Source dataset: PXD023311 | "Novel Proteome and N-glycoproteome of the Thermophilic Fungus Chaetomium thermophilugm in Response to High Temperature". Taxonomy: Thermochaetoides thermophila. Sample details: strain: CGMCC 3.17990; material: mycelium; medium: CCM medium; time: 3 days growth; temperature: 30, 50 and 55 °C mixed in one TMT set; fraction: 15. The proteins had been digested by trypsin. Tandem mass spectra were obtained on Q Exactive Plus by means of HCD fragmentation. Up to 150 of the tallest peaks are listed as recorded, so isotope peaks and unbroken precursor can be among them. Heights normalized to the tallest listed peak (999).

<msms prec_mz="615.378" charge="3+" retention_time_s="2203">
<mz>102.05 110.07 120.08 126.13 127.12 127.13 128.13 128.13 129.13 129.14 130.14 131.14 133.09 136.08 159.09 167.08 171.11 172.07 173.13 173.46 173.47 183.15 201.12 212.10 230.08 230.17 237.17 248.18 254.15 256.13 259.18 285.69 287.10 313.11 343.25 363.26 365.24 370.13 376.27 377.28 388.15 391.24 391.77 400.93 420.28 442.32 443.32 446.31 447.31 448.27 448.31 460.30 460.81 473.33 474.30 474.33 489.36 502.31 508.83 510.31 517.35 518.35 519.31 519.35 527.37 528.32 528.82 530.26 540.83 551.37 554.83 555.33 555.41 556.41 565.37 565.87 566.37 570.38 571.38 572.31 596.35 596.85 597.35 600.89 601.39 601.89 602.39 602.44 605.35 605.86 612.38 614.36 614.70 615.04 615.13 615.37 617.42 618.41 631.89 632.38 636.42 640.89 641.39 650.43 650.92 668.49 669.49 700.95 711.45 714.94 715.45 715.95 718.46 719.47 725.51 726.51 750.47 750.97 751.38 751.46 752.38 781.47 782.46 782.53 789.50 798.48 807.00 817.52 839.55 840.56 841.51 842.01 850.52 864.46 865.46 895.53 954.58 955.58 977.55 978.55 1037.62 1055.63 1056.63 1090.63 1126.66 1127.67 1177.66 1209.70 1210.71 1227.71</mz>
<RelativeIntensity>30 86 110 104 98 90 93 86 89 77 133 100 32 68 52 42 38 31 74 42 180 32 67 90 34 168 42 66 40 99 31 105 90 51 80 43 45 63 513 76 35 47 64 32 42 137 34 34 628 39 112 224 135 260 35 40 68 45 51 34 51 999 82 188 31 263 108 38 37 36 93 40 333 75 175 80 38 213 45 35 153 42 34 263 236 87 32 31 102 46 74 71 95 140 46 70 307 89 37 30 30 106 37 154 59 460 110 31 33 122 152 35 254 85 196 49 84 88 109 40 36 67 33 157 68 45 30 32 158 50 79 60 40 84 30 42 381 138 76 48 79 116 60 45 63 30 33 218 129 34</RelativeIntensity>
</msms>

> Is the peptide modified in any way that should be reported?
Yes, namely a TMT 6/10/11-plex tag on the N-terminus and a TMT 6/10/11-plex tag on K15.

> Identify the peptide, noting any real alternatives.
[+229.1629]-IVIIGGGDTATVAAK[+229.1629]
How sure: very high, 99%

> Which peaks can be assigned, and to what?
126.13 -> reporter ion | 127.12 -> reporter ion | 127.13 -> reporter ion | 128.13 -> reporter ion | 128.13 -> reporter ion | 129.13 -> reporter ion | 129.14 -> reporter ion | 130.14 -> reporter ion | 131.14 -> reporter ion | 171.11 -> int IG | 172.07 -> int GGG | 173.13 -> int TV-CO | 201.12 -> int TV | 230.08 -> int GGD | 230.17 -> tag ion | 287.10 -> int GGGD | 343.25 -> b1 | 376.27 -> y1 | 377.28 -> y1 iso1 | 442.32 -> b2 | 443.32 -> b2 iso1 | 447.31 -> y2 | 448.31 -> y2 iso1 | 518.35 -> y3 | 519.35 -> y3 iso1 | 555.41 -> b3 | 556.41 -> b3 iso1 | 617.42 -> y4 | 618.41 -> y4 iso1 | 668.49 -> b4 | 669.49 -> b4 iso1 | 718.46 -> y5 | 719.47 -> y5 iso1 | 725.51 -> b5 | 726.51 -> b5 iso1 | 782.53 -> b6 | 789.50 -> y6 | 839.55 -> b7 | 840.56 -> b7 iso1 | 954.58 -> b8 | 955.58 -> b8 iso1 | 1037.62 -> b9-H2O | 1055.63 -> b9 | 1126.66 -> b10 | 1127.67 -> b10 iso1 | 1209.70 -> b11-H2O | 1210.71 -> b11-H2O iso1 | 1227.71 -> b11

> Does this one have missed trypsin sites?
No site was missed.

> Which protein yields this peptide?
Phosphoglycerate kinase (CTHT_0037370, G0S7X8, Chaetomium thermophilum), residues 368 to 382.

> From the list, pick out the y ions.
y1, y2, y3, y4, y5 and y6.

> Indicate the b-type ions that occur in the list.
b1, b2, b3, b4, b5, b6, b7, b8, b9, b10 and b11.